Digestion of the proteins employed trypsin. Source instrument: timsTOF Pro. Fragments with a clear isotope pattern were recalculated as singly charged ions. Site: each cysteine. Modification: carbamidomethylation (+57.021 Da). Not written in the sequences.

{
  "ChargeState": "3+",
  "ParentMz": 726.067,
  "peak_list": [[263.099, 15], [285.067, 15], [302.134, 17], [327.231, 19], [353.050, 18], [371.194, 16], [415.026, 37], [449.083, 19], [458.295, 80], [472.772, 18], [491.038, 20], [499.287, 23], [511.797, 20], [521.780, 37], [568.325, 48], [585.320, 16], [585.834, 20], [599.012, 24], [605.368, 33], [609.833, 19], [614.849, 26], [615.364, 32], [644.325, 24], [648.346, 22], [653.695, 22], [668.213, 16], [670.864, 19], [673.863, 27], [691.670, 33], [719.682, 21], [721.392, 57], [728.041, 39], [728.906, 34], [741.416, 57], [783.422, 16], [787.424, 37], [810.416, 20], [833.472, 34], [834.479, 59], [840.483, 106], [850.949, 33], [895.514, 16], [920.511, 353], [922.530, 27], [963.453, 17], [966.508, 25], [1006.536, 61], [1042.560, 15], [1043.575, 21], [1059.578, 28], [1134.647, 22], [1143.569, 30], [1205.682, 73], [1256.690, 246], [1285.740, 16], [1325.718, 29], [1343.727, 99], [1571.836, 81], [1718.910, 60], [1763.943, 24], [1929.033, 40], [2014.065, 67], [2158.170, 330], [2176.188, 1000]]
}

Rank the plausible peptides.
LKQEIEVMAK[hydroxyisobutyryl]SIDFPLTK
Confidence: 0.90

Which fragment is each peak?
ion	m/z
internal-QEI	371.194
y4	458.295
b4	499.287
b9++	521.780
y5	605.368
b12++	728.906
b6	741.416
y7	833.472
b7	840.483
b14-H2O++	850.949
y8	920.511
b17-H2O++	1006.536
b9	1042.560
y9	1134.647
y10	1205.682
b10	1256.690
b11-H2O	1325.718
b11	1343.727
b13	1571.836
b14	1718.910
b16	1929.033
p	2176.188

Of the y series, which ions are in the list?
y4, y5, y7, y8, y9 and y10.

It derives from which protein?
CAAX prenyl protease 1 homolog (Zmpste24, Q80W54), residues 234 to 251.

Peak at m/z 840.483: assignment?
At m/z 840.483 the ion is b7, which denotes the first 7 residues (LKQEIEV), charge 1+.